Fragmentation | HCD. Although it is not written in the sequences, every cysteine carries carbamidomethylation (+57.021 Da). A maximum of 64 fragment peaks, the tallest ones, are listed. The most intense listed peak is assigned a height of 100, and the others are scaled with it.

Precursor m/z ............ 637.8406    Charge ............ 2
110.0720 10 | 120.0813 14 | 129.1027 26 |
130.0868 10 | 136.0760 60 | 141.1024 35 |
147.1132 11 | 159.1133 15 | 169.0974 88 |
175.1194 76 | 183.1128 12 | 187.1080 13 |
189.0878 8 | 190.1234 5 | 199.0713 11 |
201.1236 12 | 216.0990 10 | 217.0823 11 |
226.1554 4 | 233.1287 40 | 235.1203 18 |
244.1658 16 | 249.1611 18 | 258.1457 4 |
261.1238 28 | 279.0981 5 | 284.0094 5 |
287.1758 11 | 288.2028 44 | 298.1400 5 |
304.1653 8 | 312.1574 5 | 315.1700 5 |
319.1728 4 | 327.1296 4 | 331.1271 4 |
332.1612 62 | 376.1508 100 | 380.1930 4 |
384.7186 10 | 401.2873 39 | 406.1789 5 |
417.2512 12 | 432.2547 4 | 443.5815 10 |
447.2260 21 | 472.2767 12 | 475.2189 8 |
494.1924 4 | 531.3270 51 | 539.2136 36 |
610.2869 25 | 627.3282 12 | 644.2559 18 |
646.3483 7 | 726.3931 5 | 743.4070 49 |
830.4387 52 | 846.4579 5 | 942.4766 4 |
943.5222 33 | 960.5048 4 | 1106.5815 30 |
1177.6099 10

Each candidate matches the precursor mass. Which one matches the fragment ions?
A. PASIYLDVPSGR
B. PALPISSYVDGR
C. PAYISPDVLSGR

Answer: C

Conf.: almost certain
Ion assignments:
| m/z | ion |
|---|---|
| 175.1194 | y1 |
| 319.1728 | y3 |
| 432.2547 | y4 |
| 531.3270 | y5 |
| 646.3483 | y6 |
| 743.4070 | y7 |
| 830.4387 | y8 |
| 943.5222 | y9 |
| 1106.5815 | y10 |
| 169.0974 | b2 |
| 332.1612 | b3 |
| 315.1700 | y6-NH3++ |
| 141.1024 | a2 |
| 304.1653 | a3 |
| 183.1128 | internal IS-H2O |
| 201.1236 | internal IS |
| 258.1457 | internal LSG |
| 312.1574 | internal PDV |
| 136.0760 | imm. Y |